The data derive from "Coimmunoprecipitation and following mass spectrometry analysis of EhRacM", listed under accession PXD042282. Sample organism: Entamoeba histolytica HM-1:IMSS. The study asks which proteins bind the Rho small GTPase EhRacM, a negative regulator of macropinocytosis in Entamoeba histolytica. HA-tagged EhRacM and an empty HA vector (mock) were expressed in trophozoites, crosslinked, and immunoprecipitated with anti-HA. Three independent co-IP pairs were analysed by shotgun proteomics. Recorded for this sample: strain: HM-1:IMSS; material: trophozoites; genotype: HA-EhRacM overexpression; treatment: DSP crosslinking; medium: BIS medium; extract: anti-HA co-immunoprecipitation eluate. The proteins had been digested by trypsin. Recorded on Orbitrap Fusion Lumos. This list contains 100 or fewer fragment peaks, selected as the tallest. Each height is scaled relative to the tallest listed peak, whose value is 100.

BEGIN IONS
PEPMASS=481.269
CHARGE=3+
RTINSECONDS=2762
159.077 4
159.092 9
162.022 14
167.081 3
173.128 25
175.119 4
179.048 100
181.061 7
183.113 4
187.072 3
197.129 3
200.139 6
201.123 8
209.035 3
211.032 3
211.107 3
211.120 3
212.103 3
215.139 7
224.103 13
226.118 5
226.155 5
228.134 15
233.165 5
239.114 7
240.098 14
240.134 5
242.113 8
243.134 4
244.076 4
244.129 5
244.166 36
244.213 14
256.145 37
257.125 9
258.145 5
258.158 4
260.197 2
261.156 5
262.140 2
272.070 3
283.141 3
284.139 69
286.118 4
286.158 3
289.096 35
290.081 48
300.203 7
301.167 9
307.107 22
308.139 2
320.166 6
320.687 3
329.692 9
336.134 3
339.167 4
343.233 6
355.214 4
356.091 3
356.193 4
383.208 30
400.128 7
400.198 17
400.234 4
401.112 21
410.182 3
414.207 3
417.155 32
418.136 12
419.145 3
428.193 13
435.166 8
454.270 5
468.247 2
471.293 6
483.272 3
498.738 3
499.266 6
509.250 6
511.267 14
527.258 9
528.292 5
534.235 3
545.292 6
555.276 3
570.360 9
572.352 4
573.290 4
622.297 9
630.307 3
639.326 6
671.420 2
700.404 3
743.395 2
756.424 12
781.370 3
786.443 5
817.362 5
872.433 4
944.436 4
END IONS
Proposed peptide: LEKDSLGEVQVPK
Conf.: good
Alternative assignments: none in contention
Mods: none; Elemental formula: C63H108N16O22; Theoretical neutral mass: 1440.7824 Da; Matched intensity: 12%; Bond coverage: 8 of 12; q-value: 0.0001; Organism: Entamoeba histolytica; Precursor neutral mass: 1440.785 Da
Assignments:
ion	m/z
a2+	215.139
y2-H2O+	226.155
b2+	243.134
y2+	244.166
y3+	343.233
y4-NH3+	454.270
b4-H2O+	468.247
y4+	471.293
a5+	545.292
b5-H2O+	555.276
y5+	570.360
b5+	573.290
b7+	743.395
y7+	756.424
b8+	872.433